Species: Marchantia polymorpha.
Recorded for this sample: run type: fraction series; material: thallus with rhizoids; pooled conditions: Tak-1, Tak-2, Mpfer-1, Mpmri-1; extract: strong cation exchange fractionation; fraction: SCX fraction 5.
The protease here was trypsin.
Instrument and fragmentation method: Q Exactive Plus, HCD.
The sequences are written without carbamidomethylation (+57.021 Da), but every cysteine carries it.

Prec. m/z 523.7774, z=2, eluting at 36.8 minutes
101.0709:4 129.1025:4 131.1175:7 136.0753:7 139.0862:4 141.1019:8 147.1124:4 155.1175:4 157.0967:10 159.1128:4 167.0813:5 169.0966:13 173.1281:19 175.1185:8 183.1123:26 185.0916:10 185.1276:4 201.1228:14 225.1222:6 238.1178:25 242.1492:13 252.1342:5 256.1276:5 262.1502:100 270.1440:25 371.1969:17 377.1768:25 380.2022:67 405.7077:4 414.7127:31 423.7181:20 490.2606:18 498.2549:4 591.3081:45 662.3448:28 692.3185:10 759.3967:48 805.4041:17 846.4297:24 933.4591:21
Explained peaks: 175.1185 y1 +R, 692.3185 y6, 805.4041 y7 +L, 933.4591 y8 +Q, 242.1492 b2 +LQ, 225.1222 b2-NH3, 101.0709 Imm-Q
Potential peptides:
1. LQLSTEEAR | 90%
Calculated mass: 1045.5404 Da
Error: -0.1 ppm
Intensity explained: 11%
Cleavages seen: 4 of 8
Source protein: Uncharacterized protein (AXG93_1130s1040, A0A176VHP6)
Residues: 321-329
Protein's organism: Marchantia polymorpha
Precursor neutral mass: 1045.540 Da
Residues whose order the peaks leave open: S4-A8